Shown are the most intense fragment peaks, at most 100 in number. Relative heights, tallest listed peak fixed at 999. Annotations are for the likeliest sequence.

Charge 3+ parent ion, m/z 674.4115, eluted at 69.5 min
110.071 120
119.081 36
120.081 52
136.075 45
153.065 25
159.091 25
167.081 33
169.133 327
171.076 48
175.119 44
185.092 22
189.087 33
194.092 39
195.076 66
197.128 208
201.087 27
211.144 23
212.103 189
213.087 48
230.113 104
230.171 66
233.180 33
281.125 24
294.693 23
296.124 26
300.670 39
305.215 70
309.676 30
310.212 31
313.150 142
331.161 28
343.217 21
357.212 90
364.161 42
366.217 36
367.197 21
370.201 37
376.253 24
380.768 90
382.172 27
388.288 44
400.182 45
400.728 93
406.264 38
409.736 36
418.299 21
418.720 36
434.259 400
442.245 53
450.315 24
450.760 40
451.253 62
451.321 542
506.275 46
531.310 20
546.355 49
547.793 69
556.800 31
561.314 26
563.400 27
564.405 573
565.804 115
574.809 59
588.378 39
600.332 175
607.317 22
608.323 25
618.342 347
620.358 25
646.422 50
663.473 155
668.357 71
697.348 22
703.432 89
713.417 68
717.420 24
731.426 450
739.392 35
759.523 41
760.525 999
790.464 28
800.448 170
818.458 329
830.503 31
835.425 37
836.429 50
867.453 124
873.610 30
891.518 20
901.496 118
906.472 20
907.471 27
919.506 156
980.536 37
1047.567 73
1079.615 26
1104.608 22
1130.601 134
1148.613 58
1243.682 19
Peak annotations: 451.321 [y1 +K(+304.21)], 564.405 [y2 +I], 663.473 [y3 +V], 760.525 [y4 +P], 380.768 [y4++], 873.610 [y5 +L], 434.259 [b1 +(+304.21)-E], 531.310 [b2 +P], 618.342 [b3 +S], 731.426 [b4 +L], 818.458 [b5 +S], 919.506 [b6 +T], 1047.567 [b7 +Q], 1148.613 [b8 +T], 600.332 [b3-H2O], 713.417 [b4-H2O], 800.448 [b5-H2O], 901.496 [b6-H2O], 1130.601 [b8-H2O], 1243.682 [b9-H2O], 406.264 [a1], 703.432 [a4], 790.464 [a5], 891.518 [a6], 167.081 [PS-H2O internal], 169.133 [PV-CO internal], 171.076 [ST-H2O internal], 185.092 [PS internal], 189.087 [ST internal], 197.128 [PV internal], 211.144 [LP internal], 212.103 [TQ-H2O internal], 230.113 [TQ internal], 310.212 [LPV internal], 313.150 [TQT-H2O internal], 331.161 [TQT internal], 305.215 [cleaved tag]
Peptide matches: {"(+304.21)-EPSLSTQTLPVIK(+304.21)": 0.99}
Modified residues: a TMTpro tag on the N-terminus and a TMTpro tag on K13; Formula: C79[13C]14H159N17[15N]4O27; Monoisotopic mass: 2020.2065 Da; Share of listed intensity explained: 70%; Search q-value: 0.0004; Measured neutral mass: 2020.213 Da

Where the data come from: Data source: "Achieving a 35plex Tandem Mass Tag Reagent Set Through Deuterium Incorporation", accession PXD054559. Sample organism: Homo sapiens. Recorded for this sample: material: cells. The protein sample was treated with trypsin for digestion. Fragmentation was done with HCD.